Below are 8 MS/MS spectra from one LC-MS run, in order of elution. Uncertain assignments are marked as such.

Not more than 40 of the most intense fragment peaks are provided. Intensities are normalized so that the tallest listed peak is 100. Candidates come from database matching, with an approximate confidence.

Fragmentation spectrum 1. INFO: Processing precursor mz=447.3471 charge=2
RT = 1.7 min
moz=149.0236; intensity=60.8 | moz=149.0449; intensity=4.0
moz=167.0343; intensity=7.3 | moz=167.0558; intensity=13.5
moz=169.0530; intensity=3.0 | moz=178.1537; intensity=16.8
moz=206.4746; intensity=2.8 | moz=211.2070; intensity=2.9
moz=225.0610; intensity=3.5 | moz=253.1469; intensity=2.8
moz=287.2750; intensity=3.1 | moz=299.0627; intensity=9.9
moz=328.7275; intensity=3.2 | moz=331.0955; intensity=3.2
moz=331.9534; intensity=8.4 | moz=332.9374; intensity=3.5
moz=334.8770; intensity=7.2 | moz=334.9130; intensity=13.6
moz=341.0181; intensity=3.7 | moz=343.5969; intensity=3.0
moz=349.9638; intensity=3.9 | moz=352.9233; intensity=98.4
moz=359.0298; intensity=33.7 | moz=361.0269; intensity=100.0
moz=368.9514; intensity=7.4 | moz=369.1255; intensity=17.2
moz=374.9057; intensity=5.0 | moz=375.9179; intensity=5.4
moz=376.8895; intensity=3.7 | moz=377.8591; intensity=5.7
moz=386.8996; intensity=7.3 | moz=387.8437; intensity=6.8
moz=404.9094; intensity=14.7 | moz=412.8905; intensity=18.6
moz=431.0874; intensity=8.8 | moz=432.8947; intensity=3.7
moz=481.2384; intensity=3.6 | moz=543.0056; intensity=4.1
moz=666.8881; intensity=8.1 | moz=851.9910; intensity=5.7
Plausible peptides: not identified

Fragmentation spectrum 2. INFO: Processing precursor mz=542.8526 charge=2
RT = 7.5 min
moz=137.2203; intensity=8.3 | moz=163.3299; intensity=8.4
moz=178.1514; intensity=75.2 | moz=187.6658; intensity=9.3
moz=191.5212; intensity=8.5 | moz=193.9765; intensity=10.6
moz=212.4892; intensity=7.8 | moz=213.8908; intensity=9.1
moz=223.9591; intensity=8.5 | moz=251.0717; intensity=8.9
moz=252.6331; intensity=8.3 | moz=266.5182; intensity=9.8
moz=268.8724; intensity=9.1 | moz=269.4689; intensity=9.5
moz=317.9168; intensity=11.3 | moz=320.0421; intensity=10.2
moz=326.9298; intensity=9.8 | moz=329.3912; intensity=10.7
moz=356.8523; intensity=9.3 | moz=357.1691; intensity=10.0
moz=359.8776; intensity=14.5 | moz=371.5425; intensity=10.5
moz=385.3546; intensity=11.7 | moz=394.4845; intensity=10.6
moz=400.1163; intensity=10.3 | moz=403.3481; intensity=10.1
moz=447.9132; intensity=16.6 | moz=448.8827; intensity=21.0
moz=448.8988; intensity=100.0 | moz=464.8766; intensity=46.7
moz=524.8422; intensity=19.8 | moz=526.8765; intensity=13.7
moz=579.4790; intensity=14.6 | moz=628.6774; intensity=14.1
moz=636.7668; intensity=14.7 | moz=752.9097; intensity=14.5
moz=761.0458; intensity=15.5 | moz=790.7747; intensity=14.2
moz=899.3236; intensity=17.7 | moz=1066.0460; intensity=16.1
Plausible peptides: no peptide assigned

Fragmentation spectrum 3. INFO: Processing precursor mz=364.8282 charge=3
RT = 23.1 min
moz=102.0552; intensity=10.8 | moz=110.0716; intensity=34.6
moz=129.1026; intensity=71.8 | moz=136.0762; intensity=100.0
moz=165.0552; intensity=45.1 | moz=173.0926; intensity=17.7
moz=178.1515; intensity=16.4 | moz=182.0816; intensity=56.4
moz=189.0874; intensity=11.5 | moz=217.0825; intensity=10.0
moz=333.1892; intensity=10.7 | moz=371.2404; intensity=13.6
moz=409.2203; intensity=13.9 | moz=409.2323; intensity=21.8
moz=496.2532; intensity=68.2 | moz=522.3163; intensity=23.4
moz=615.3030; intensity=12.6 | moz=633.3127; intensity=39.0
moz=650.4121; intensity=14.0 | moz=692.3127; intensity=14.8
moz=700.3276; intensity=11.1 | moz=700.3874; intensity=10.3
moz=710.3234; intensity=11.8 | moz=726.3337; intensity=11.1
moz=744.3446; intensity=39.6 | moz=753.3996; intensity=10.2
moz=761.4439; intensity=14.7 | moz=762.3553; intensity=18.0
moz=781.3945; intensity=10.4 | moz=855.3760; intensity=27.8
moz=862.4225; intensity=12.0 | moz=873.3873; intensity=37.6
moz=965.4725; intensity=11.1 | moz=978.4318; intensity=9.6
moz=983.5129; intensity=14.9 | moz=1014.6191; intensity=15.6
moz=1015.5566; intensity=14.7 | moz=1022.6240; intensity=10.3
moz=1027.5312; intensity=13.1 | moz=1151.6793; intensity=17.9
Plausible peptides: no reliable match

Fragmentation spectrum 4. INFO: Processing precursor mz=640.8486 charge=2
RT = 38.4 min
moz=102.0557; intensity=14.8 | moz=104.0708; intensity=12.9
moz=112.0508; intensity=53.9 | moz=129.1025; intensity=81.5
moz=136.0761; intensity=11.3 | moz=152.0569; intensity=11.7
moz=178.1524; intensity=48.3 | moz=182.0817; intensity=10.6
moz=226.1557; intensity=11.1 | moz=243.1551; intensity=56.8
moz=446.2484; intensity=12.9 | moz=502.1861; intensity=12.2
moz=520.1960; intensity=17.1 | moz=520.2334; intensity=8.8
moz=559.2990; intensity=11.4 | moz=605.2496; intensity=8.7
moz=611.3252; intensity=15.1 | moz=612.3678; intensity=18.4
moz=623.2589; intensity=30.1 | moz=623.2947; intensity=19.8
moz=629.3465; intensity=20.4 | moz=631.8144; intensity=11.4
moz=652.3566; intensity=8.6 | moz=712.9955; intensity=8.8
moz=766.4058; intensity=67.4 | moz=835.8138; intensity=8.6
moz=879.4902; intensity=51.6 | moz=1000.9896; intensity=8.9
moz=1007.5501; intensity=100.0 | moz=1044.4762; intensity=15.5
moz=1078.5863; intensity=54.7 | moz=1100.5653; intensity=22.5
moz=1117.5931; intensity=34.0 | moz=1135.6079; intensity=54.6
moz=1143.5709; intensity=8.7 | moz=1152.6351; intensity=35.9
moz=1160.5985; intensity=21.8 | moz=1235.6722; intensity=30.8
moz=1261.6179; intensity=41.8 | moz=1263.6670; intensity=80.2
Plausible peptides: not identified

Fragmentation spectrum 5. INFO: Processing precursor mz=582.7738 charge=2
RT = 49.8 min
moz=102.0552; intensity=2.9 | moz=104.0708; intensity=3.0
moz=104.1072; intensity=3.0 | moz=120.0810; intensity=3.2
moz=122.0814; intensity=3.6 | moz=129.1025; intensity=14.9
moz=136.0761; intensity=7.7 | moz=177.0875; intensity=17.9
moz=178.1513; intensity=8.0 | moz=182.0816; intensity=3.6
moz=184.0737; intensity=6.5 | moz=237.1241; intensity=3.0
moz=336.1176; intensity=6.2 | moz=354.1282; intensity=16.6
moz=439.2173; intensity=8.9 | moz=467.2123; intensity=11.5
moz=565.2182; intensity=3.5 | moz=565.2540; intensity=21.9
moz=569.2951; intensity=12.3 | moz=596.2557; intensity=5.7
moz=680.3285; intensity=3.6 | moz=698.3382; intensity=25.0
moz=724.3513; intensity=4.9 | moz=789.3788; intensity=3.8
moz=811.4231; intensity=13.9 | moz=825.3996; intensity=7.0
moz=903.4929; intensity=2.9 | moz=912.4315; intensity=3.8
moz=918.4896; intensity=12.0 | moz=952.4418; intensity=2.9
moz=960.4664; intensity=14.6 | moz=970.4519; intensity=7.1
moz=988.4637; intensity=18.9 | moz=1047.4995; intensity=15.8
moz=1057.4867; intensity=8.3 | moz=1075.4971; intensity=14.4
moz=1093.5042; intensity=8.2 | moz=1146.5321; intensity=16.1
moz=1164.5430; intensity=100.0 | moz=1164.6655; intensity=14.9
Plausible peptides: not identified

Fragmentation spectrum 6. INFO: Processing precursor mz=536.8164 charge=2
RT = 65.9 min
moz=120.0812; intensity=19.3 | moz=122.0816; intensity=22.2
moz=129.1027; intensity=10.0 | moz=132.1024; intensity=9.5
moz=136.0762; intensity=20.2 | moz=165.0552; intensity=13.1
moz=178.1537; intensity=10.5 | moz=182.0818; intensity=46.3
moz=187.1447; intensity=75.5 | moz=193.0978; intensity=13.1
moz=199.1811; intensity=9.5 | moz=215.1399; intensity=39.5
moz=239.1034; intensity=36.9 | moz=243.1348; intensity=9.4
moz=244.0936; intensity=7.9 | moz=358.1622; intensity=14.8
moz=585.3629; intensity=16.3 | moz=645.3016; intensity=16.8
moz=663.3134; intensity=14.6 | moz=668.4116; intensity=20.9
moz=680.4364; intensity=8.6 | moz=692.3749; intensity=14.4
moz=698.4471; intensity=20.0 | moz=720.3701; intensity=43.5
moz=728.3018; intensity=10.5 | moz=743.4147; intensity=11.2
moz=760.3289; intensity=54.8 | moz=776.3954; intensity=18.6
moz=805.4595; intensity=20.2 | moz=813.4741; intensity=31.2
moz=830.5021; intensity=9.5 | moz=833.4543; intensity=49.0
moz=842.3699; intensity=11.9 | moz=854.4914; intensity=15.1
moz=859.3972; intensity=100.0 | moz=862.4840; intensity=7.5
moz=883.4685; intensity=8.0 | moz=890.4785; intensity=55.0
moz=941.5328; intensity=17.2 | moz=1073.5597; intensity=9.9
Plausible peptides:
  KLLETIDQL [0.90]
Modifications: none
Precursor error: +0.6 ppm
Cleavages seen: 4 of 8
What each peak is: b7 = 813.47, b6 = 698.45, b8 = 941.53, b5 = 585.36, y3-NH3 = 358.16, y1 = 132.10, y2-NH3 = 243.13, b6-H2O = 680.44

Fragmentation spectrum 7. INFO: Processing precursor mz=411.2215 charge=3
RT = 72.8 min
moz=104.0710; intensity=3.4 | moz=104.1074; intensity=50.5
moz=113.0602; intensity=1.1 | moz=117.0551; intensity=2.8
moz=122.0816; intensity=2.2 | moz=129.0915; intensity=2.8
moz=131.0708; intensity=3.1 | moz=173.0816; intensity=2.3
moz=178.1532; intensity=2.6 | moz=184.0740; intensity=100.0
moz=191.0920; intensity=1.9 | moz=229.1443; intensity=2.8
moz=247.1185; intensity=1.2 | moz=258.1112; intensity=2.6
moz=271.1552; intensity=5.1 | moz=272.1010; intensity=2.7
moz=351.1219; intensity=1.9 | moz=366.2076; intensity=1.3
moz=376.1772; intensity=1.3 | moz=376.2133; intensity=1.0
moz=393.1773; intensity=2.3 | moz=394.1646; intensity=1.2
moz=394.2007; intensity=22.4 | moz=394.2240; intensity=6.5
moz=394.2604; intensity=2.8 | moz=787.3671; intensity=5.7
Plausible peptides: unknown

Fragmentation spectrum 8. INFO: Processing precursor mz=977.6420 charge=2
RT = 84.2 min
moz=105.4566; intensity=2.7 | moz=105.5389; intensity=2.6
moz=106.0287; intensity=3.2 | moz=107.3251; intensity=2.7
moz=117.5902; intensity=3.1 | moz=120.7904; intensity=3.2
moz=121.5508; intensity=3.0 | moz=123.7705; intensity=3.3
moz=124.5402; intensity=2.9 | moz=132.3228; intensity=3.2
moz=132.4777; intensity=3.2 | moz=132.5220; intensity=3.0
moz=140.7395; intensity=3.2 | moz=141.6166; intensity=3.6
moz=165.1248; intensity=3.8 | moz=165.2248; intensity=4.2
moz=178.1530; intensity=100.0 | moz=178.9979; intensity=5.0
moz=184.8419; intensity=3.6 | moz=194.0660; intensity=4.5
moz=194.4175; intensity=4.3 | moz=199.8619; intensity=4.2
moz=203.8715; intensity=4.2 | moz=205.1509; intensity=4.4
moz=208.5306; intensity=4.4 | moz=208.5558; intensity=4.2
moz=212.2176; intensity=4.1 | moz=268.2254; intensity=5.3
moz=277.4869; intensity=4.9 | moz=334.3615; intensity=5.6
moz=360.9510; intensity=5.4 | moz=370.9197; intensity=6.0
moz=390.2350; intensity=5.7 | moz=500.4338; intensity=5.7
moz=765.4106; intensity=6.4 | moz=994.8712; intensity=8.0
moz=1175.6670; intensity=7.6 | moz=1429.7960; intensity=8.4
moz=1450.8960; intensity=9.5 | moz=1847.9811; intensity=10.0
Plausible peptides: no confident match

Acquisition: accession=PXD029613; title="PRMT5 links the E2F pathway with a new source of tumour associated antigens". Organism: Homo sapiens. The sample: strain: HCT116; material: colon cancer cells. The analysis was done without digesting the sample with a protease. Recorded on Orbitrap Fusion Lumos.